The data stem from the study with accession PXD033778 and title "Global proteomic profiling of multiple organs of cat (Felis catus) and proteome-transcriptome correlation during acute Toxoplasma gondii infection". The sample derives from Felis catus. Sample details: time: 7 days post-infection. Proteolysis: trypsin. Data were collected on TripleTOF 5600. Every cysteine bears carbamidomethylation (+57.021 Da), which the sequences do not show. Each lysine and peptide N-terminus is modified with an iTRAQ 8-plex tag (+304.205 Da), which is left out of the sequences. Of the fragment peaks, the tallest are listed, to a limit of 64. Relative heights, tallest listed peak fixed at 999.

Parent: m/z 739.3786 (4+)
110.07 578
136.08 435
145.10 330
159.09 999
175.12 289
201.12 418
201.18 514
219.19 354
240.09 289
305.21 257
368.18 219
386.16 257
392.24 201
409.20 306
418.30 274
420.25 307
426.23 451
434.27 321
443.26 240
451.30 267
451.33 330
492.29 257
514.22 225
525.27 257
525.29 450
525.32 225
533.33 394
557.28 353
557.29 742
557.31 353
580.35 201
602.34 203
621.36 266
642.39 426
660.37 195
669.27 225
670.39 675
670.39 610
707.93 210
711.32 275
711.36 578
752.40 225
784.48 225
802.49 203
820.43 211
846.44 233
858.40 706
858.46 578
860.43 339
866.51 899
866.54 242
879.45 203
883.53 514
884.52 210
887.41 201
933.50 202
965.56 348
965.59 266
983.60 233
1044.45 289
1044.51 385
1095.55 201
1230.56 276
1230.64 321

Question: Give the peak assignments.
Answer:
175.12 → y1 +R
426.23 → y4 +HGG
525.29 → y5 +V
711.36 → y7 +GE
1044.51 → y9 +WF
1230.56 → y10 +W
557.29 → b2 +HD
670.39 → b3 +I
392.24 → b4++ +I
884.52 → b5 +T
983.60 → b6 +V
492.29 → b6++
409.20 → y4-NH3
866.51 → b5-H2O
965.56 → b6-H2O
642.39 → a3
110.07 → immonium H
159.09 → immonium W

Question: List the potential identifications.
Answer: HDIITVLEQQENWWFGEVHGGR
Confidence: confident, 99%

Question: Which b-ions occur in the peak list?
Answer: b2, b3, b4, b5 and b6.

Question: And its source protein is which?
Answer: Intersectin 2 (ITSN2, A0ABI7WXV8), residues 917 to 938.

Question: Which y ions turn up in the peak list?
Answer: y1, y4, y5, y7, y9 and y10.